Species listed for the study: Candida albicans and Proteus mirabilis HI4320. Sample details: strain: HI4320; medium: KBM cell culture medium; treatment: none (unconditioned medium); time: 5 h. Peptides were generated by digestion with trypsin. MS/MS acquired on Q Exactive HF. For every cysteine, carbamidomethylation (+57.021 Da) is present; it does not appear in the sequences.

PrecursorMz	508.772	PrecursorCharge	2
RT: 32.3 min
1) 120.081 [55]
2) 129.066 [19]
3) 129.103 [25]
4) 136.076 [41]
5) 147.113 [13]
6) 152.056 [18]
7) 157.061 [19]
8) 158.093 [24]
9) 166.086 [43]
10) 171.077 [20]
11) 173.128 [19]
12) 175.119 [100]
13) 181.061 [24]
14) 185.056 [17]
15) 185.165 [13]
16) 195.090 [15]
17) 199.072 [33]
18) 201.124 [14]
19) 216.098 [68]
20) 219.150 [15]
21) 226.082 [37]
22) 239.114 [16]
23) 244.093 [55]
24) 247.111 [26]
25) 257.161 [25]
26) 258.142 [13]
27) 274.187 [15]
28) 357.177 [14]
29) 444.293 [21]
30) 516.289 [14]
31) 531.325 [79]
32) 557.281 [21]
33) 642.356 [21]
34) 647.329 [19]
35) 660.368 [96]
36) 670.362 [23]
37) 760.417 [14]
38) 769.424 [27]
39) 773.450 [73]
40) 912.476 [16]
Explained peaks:
mz,ion
175.119,y1
274.187,y2
444.293,y4
531.325,y5
660.368,y6
773.450,y7
244.093,b2
357.177,b3
158.093,y1-NH3
257.161,y2-NH3
642.356,y6-H2O
226.082,b2-H2O
216.098,a2
258.142,int SGI
Leading candidate: NEIESGIVR
Certainty: 0.99
Elemental formula: C42H73N13O16 | Calculated monoisotopic mass: 1015.5298 Da | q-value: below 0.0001 | Measured neutral mass: 1015.529 Da